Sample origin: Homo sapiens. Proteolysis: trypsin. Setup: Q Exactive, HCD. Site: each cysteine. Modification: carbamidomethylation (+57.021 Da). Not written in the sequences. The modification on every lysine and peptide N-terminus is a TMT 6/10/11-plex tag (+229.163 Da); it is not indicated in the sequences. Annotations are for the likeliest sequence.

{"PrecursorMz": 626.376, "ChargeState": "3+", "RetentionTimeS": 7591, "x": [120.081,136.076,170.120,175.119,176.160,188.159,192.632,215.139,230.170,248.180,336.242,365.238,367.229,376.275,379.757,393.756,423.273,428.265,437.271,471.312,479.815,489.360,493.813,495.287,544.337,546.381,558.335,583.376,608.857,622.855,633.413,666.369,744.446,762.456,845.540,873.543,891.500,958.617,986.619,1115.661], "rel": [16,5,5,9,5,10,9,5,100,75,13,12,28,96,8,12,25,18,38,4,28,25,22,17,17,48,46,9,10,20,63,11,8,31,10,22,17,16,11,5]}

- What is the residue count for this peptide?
  13 residues.

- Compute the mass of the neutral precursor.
  Neutral mass: 1876.106 Da; formula: (m/z − 1.00728) × 3.

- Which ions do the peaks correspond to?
  376.275 -> y1 +K, 489.360 -> y2 +L, 546.381 -> y3 +G, 633.413 -> y4 +S, 762.456 -> y5 +E, 891.500 -> y6 +Q[Deamidated], 393.756 -> b5^2, 873.543 -> b6 +S, 437.271 -> b6^2, 986.619 -> b7 +L, 493.813 -> b7^2, 1115.661 -> b8 +Q[Deamidated], 558.335 -> b8^2, 622.855 -> b9^2 +E, 666.369 -> b10^2 +S, 744.446 -> y5-18, 583.376 -> b3-17, 428.265 -> b6-18^2, 845.540 -> a6, 215.139 -> int. LT, 230.170 -> cleaved tag

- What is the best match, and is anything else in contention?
  1. RLTVSSLQ[Deamidated]ESGLK | 99%